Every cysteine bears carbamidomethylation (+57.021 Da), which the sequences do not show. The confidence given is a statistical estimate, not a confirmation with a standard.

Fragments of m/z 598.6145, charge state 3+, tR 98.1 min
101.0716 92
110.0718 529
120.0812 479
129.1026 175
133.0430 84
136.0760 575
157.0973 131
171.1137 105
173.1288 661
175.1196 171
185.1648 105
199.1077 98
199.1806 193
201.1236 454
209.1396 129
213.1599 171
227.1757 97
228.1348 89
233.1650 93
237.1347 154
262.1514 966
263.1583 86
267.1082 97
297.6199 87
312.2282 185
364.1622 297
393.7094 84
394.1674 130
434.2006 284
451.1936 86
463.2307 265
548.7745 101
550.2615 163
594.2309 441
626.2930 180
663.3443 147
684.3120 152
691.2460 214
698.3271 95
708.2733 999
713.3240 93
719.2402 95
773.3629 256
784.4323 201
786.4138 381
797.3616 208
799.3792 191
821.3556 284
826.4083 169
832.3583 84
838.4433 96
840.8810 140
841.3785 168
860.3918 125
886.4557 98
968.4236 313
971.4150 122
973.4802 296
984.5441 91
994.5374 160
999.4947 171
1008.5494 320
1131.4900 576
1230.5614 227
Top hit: ISPEHVYFINCGDSR
Probability: 99%
Modified residues: only the fixed ones; Precursor mass error: +0.8 ppm; Matched intensity: 71%; From protein: Protein phosphatase 1B (PPM1B, A0A8V0ZE41); Organism: Gallus gallus; Measured neutral mass: 1792.822 Da; Cleavage: one end was not made by the enzyme; Order taken from the database: P3-E4, G12-D13
Annotation:
101.0716 92 ?
110.0718 529 imm H
120.0812 479 imm F
129.1026 175 ?
133.0430 84 imm C(cam)
136.0760 575 imm Y
157.0973 131 ?
171.1137 105 ?
173.1288 661 a2
175.1196 171 y1
185.1648 105 ?
199.1077 98 ?
199.1806 193 ?
201.1236 454 b2
209.1396 129 int(HV-CO)
213.1599 171 ?
227.1757 97 ?
228.1348 89 int(IN)
233.1650 93 ?
237.1347 154 int(HV)
262.1514 966 y2
263.1583 86 ?
267.1082 97 int(EH)
297.6199 87 y5++
312.2282 185 ?
364.1622 297 int(PEH)
393.7094 84 ?
394.1674 130 ?
434.2006 284 y4
451.1936 86 int(SPEH)
463.2307 265 int(PEHV)
548.7745 101 ?
550.2615 163 ?
594.2309 441 y5
626.2930 180 int(PEHVY)
663.3443 147 b6
684.3120 152 y11++
691.2460 214 y6-NH3
698.3271 95 ?
708.2733 999 y6
713.3240 93 ?
719.2402 95 ?
773.3629 256 int(PEHVYF)
784.4323 201 ?
786.4138 381 ?
797.3616 208 y13++
799.3792 191 ?
821.3556 284 y7
826.4083 169 b7
832.3583 84 y14-NH3++
838.4433 96 ?
840.8810 140 y14++
841.3785 168 y14++ isotope
860.3918 125 ?
886.4557 98 ?
968.4236 313 y8
971.4150 122 ?
973.4802 296 b8
984.5441 91 ?
994.5374 160 ?
999.4947 171 ?
1008.5494 320 ?
1131.4900 576 y9
1230.5614 227 y10

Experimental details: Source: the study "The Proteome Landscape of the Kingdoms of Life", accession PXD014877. Experimental condition: organism: Gallus gallus; fraction: high-pH fraction 7. Digestion: trypsin. The peptide ions were fragmented by HCD; the mass spectrometer was Q Exactive.